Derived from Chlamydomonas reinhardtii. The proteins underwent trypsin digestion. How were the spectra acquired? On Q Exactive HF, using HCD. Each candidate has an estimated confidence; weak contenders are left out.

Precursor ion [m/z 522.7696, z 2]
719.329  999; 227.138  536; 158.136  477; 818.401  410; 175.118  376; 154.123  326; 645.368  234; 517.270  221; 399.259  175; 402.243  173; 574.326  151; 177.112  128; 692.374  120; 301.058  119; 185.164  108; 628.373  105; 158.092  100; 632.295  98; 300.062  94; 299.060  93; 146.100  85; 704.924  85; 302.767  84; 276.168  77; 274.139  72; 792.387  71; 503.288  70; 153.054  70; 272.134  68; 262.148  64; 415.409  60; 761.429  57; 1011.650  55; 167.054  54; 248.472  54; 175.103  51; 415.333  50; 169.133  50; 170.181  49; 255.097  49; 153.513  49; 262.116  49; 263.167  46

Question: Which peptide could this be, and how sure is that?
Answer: (ac)-ALVSDDLNR
Confidence: secure

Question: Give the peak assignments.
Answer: 158.092 (y1-NH3+) | 175.118 (y1+) | 227.138 (b2+) | 272.134 (y2-NH3+) | 402.243 (y3+) | 517.270 (y4+) | 632.295 (y5+) | 719.329 (y6+) | 818.401 (y7+)

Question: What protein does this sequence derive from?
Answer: Uncharacterized protein (CHLRE_16g674600v5, A0A2K3CVH4), residues 2 to 10.

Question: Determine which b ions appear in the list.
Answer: b2.

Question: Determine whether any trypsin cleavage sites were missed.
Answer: None.